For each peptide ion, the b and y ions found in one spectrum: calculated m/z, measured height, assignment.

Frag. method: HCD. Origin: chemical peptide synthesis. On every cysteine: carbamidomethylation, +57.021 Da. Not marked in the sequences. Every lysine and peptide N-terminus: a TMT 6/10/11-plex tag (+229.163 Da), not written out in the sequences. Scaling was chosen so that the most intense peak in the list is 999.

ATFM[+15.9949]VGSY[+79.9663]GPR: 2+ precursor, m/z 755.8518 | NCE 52
(175.119,460) <y(1)>
(272.172,250) <y(2)>
(301.207,999) <b(1)>
(329.193,220) <y(3)>
(402.255,709) <b(2)>
(549.323,490) <b(3)>
(572.223,240) <y(4)>
(659.255,80) <y(5)>
(696.359,70) <b(4)>
(716.276,150) <y(6)>
(815.345,50) <y(7)>

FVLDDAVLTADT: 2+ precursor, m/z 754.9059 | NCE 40
(120.066,40) <y(1)>
(235.092,80) <y(2)>
(377.239,230) <b(1)>
(476.307,300) <b(2)>
(589.391,170) <b(3)>
(704.418,220) <b(4)>
(819.445,999) <b(5)>
(890.482,859) <b(6)>
(989.551,230) <b(7)>
(1102.635,20) <b(8)>

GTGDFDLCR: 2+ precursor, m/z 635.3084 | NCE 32
(175.119,290) <y(1)>
(287.192,50) <b(1)>
(335.150,40) <y(2)>
(388.239,40) <b(2)>
(445.261,20) <b(3)>
(448.234,799) <y(3)>
(560.288,549) <b(4)>
(563.261,30) <y(4)>
(707.356,70) <b(5)>
(710.329,440) <y(5)>
(822.383,999) <b(6)>
(825.356,20) <y(6)>
(882.377,50) <y(7)>
(935.467,220) <b(7)>
(983.425,50) <y(8)>
(1095.498,100) <b(8)>

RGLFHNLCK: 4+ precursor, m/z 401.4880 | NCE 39
(193.639,70) <b(1) 2+>
(222.150,190) <b(2) 2+>
(268.657,30) <y(2) 2+>
(278.692,260) <b(3) 2+>
(280.840,100) <b(5) 3+>
(318.854,160) <b(6) 3+>
(352.226,769) <b(4) 2+>
(356.549,20) <b(7) 3+>
(376.276,989) <y(1)>
(386.271,100) <b(1)>
(420.756,779) <b(5) 2+>
(443.293,60) <b(2)>
(477.777,290) <b(6) 2+>
(534.319,40) <b(7) 2+>
(536.306,999) <y(2)>
(556.377,240) <b(3)>
(649.390,110) <y(3)>
(703.445,589) <b(4)>
(763.433,20) <y(4)>
(840.504,20) <b(5)>

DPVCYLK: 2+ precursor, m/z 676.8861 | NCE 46
(345.197,999) <b(1)>
(376.276,370) <y(1)>
(442.250,170) <b(2)>
(489.360,200) <y(2)>
(541.318,140) <b(3)>
(652.423,110) <y(3)>
(701.349,140) <b(4)>
(812.454,120) <y(4)>
(864.412,40) <b(5)>
(911.522,20) <y(5)>
(1008.575,70) <y(6)>

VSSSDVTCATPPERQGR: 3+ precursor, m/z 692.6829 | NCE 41
(175.119,140) <y(1)>
(232.140,40) <y(2)>
(258.654,60) <y(4) 2+>
(323.175,20) <y(5) 2+>
(329.239,170) <b(1)>
(360.199,90) <y(3)>
(371.701,40) <y(6) 2+>
(416.271,70) <b(2)>
(420.228,110) <y(7) 2+>
(470.752,10) <y(8) 2+>
(503.303,70) <b(3)>
(516.300,30) <y(4)>
(586.285,70) <y(10) 2+>
(590.335,70) <b(4)>
(636.809,10) <y(11) 2+>
(686.344,50) <y(12) 2+>
(705.362,999) <b(5)>
(742.395,40) <y(6)>
(787.373,10) <y(14) 2+>
(804.430,200) <b(6)>
(839.448,80) <y(7)>
(874.405,20) <y(16) 2+>
(905.478,100) <b(7)>
(940.496,20) <y(8)>
(1011.533,10) <y(9)>
(1065.508,20) <b(8)>
(1136.546,30) <b(9)>
(1171.564,20) <y(10)>
(1237.593,10) <b(10)>
(1272.611,10) <y(11)>

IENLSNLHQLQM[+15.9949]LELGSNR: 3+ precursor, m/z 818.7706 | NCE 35
(175.119,160) <y(1)>
(289.162,30) <y(2)>
(343.254,180) <b(1)>
(433.215,140) <y(4)>
(472.297,160) <b(2)>
(546.299,270) <y(5)>
(575.825,310) <b(8) 2+>
(586.340,280) <b(3)>
(639.854,559) <b(9) 2+>
(675.342,160) <y(6)>
(696.396,130) <b(10) 2+>
(699.424,260) <b(4)>
(760.425,120) <b(11) 2+>
(786.456,320) <b(5)>
(788.426,240) <y(7)>
(833.943,40) <b(12) 2+>
(890.485,40) <b(13) 2+>
(900.499,999) <b(6)>
(935.461,80) <y(8)>
(1013.583,919) <b(7)>
(1063.520,100) <y(9)>
(1150.642,150) <b(8)>
(1176.604,130) <y(10)>
(1304.663,90) <y(11)>

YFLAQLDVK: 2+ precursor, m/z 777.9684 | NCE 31
(376.276,370) <y(1)>
(393.234,410) <b(1)>
(475.344,999) <y(2)>
(540.302,410) <b(2)>
(590.371,180) <y(3)>
(653.386,480) <b(3)>
(703.455,250) <y(4)>
(724.423,250) <b(4)>
(831.514,200) <y(5)>
(852.482,270) <b(5)>
(902.551,480) <y(6)>
(965.566,130) <b(6)>
(1015.635,210) <y(7)>
(1080.593,629) <b(7)>
(1162.703,310) <y(8)>
(1179.661,110) <b(8)>